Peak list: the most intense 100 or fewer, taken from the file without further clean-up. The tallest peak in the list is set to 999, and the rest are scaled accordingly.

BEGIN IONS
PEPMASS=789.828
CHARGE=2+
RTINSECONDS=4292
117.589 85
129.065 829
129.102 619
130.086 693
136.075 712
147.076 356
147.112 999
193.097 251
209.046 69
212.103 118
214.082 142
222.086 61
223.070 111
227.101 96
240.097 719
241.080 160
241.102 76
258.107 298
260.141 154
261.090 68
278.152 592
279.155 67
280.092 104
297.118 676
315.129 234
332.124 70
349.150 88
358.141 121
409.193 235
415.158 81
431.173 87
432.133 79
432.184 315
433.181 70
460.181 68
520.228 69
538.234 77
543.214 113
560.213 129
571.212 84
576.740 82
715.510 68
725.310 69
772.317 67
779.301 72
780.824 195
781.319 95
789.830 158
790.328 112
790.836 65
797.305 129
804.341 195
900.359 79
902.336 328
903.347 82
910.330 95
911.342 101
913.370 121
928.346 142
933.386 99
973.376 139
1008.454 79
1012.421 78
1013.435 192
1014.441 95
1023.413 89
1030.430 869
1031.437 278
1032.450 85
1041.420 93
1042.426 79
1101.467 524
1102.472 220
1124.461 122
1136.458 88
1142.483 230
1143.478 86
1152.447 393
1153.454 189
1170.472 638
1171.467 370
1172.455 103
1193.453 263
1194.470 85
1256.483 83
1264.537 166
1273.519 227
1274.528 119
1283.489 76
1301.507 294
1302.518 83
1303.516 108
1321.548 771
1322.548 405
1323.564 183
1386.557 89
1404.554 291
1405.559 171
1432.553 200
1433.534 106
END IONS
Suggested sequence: EQGYAPEMIEMMK and a sodium ion in place of a proton (+21.982 Da), position not fixed by the fragments [90%]
Interpreted peaks: 147.112 [y(1)]; 1030.430 [y(8)]; 1321.548 [y(11)]; 240.097 [b(2)-H2O]; 136.075 [imm. Y]; 130.086 [y(1)-NH3]; 297.118 [b(3)-H2O]; 1170.472 [b(10)]; 129.102 [y(1)-H2O]; 278.152 [y(2)]; 1101.467 [y(9)]; 1322.548 [y(11) M+1]; 1152.447 [b(10)-H2O]; 1171.467 [b(10) M+1]; 258.107 [b(2)]; 1301.507 [b(11)]; 1404.554 [a(12)]; 1031.437 [y(8) M+1]; 409.193 [y(3)]; 315.129 [b(3)]; 1142.483 [a(10)]; 1273.519 [a(11)]; 1102.472 [y(9) M+1]; 1432.553 [b(12)]; 780.824 [precursor-H2O^2]; 1013.435 [a(9)]; 1153.454 [b(10)-H2O M+1]; 1405.559 [a(12) M+1]; 1264.537 [y(10)]; 241.080 [b(2)-NH3]; 789.830 [precursor^2]; 260.141 [y(2)-H2O]; 928.346 [b(8)]; 797.305 [b(7)]; 1274.528 [a(11) M+1]; 790.328 [precursor^2 M+1]; 1303.516 [b(11) M+2]; 911.342 [b(8)-H2O M+1]; 933.386 [y(7)]; 1014.441 [a(9) M+1]; 781.319 [precursor-H2O^2 M+1]; 910.330 [b(8)-H2O]; 1041.420 [b(9)]; 1023.413 [b(9)-H2O]; 349.150 [internal QGY]; 1143.478 [a(10) M+1]; 1302.518 [b(11) M+1]; 1042.426 [b(9) M+1]; 1012.421 [y(8)-H2O]; 538.234 [y(4)]; 241.102 [b(2)-H2O M+1]; 1283.489 [b(11)-H2O]; 779.301 [b(7)-H2O]; 725.310 [y(12)^2]; 520.228 [y(4)-H2O]; 460.181 [b(4)-H2O]; 261.090 [internal EM]; 279.155 [y(2) M+1]; 790.836 [precursor^2 M+2]

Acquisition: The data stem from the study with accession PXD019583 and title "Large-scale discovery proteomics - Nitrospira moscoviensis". Material from Nitrospira moscoviensis was analysed. Recorded for this sample: run type: fraction series; strain: M-1; genome: NZ_CP011801.1; material: cells; medium: NOB mineral salts medium with nitrite; setting: membrane bioreactor, steady state; extract: soluble protein fraction, high pH reversed-phase fractionated; fraction: high pH fraction 3. The enzyme used for digestion was trypsin. Mass spectrometer: Q Exactive.